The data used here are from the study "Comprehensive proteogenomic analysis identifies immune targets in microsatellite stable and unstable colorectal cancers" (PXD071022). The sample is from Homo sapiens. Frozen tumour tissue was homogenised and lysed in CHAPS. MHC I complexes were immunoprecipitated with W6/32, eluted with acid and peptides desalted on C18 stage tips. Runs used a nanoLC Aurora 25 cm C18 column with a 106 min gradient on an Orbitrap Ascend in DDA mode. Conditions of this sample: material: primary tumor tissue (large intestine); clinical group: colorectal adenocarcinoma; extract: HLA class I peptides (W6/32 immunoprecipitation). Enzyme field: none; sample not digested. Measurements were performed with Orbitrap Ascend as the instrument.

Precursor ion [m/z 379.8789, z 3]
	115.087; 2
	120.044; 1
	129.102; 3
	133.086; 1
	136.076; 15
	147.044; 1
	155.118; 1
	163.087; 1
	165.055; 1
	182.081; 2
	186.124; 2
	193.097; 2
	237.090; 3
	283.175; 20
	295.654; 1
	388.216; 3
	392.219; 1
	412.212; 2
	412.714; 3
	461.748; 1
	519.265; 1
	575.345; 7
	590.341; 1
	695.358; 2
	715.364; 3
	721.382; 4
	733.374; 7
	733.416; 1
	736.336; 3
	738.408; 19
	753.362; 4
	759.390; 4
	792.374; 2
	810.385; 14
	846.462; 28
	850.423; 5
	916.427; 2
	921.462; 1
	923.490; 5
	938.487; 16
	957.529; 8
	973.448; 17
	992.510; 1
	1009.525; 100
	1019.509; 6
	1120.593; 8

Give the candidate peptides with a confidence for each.
KAAEMRRIY (99%)

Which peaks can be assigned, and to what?
m/z 136.076: immonium Y
m/z 182.081: y1
m/z 590.341: y4-NH3
m/z 721.382: y5-NH3
m/z 738.408: y5
m/z 850.423: y6-NH3
m/z 921.462: y7-NH3
m/z 938.487: y7
m/z 992.510: y8-NH3
m/z 1009.525: y8